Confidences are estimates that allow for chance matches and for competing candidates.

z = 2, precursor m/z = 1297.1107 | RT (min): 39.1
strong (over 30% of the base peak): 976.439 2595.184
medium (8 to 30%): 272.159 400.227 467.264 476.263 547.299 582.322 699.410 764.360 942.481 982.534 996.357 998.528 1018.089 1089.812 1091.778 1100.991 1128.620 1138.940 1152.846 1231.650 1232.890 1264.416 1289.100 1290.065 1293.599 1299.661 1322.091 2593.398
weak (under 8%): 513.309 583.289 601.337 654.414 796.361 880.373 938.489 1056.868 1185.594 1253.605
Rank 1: QSIALSVMTGGSNASGGVPDGC[+57.0215]APGFR
How sure: 90%
Could also be: n/a
Mass error: +0.3 ppm
Backbone bonds with an ion: 7 of 26
From protein: Uncharacterized protein (CCNA_00484, A0A0H3C3U6)
Location: 179-205
Species: Caulobacter vibrioides
What each peak is: b4 (400.227) | y4 (476.263) | b5 (513.309) | y5 (547.299) | b6-H2O (582.322) | b7 (699.410) | y7 (764.360) | y9 (976.439) | b14-H2O (1299.661)

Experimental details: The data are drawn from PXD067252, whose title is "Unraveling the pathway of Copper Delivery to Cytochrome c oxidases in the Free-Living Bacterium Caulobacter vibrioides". Derived from Caulobacter vibrioides NA1000. Recorded for this sample: strain: NA1000; material: whole cells. Protein digestion was performed with trypsin. Instrument used: timsTOF Pro.